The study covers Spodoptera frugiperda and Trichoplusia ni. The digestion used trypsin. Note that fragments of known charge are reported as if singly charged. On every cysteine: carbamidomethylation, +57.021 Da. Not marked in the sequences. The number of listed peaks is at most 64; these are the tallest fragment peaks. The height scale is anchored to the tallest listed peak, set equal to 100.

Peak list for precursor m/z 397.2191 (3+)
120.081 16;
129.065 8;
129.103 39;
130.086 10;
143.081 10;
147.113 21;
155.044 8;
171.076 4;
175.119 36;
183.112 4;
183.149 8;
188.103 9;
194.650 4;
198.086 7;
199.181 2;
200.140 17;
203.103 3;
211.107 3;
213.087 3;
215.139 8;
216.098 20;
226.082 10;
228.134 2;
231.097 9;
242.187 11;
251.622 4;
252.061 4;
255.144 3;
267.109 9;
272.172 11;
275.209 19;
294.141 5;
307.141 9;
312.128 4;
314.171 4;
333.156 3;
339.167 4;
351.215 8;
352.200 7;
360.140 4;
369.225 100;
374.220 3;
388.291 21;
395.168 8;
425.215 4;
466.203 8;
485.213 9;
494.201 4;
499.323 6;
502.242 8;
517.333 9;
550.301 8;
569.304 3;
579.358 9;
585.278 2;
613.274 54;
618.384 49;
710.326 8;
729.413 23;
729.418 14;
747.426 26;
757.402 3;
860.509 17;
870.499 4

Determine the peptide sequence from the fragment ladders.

The uncharged mass of the precursor at m/z 397.2191 (3+) is 1188.635 Da.

y fragments, read from the C-terminus, starting with one water and one proton (19.018):
y1 147.113: +128.095 = K
y2 275.209: +128.096 = K
y3 388.291: +113.082 = L/I
y4 517.333: +129.042 = E
y5 618.384: +101.051 = T
y6 747.426: +129.042 = E
y7 860.509: +113.083 = L/I
Final y -> MH+: 329.13 = a gap, left open

The steps fix <gap 329.13>LETELKK, where a mass stands for residues that they leave open. Mass does not tell L from I, so L stands for either.

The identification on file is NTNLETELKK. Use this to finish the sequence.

329.13 Da is NTN, whose residues add up to 329.134.
Its calculated mass is 1188.635 Da, and the precursor gives 1188.635.

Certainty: 0.99
Matched peaks: y(5) (618.384); y(1)-H2O (129.103); y(6) (747.426); y(6)-H2O (729.413); y(3) (388.291); y(1) (147.113); b(2) (216.098); y(2) (275.209); y(7) (860.509); y(1)-NH3 (130.086); a(2) (188.103); y(4) (517.333); b(2)-H2O (198.086); y(4)-H2O (499.323); internal ETE (360.140); y(3)++ (194.650); b(3)-H2O (312.128); b(4)-H2O (425.215); y(6)++ (374.220)